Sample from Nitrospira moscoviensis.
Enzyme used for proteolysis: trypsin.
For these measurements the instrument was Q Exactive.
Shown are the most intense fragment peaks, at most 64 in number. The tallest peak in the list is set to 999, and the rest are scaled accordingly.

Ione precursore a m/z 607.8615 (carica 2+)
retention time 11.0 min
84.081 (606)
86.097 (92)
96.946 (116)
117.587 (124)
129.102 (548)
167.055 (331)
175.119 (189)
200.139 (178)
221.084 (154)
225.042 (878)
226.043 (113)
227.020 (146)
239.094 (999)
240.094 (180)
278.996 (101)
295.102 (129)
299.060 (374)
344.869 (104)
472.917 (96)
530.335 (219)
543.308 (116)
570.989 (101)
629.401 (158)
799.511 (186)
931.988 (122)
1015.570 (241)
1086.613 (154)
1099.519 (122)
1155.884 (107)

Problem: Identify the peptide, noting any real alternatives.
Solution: KASEGLVGVAKR
Chance of being right: 99%
Not ruled out: none

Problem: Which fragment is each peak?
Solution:
84.081  K-NH3 immonium
86.097  L/I immonium
175.119  y1
200.139  b2
530.335  y5
629.401  y6
799.511  y8
1015.570  y10
1086.613  y11

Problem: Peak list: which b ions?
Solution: b2.

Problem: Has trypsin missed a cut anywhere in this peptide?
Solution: missed=2; after K1 and K11.

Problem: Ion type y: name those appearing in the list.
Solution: y1, y5, y6, y8, y10 and y11.